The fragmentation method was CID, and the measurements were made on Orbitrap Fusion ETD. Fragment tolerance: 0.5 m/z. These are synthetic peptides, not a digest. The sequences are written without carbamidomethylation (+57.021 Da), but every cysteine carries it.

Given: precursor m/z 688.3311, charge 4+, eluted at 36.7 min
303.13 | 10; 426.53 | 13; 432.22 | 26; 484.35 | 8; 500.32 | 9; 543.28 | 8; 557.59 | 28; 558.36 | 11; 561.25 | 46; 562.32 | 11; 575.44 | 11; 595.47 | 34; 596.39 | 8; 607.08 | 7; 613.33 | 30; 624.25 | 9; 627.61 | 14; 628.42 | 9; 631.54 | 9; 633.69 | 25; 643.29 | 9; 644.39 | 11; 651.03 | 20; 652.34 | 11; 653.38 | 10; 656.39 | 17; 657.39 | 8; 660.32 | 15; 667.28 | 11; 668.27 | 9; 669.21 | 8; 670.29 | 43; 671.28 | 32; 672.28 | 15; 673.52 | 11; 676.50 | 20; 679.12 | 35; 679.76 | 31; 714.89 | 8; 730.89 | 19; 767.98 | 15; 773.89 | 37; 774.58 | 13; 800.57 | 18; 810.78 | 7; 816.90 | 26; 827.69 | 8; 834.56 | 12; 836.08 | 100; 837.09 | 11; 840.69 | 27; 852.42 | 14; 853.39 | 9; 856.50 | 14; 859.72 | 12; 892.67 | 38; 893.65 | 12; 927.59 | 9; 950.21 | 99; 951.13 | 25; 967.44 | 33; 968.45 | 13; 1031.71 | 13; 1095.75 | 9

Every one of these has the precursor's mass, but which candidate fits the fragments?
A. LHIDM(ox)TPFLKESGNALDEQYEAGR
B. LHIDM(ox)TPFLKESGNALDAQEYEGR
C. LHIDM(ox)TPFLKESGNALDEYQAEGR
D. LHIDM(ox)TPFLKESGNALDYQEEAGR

D
Ion matches (b and y): 22 for A, 19 for B, 22 for C and 25 for D.

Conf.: 99%
Fragment annotation: 303.13 -> y3, 432.22 -> y4, 561.25 -> y5, 852.42 -> y7, 967.44 -> y8, 484.35 -> y8^2+, 607.08 -> b10^2+, 714.89 -> b12^2+, 800.57 -> b14^2+, 836.08 -> b15^2+, 892.67 -> b16^2+, 595.47 -> b16^3+, 950.21 -> b17^2+, 1031.71 -> b18^2+, 1095.75 -> b19^2+, 773.89 -> b20^3+, 543.28 -> y5-H2O, 562.32 -> y5 13C, 853.39 -> y7 13C, 968.45 -> y8 13C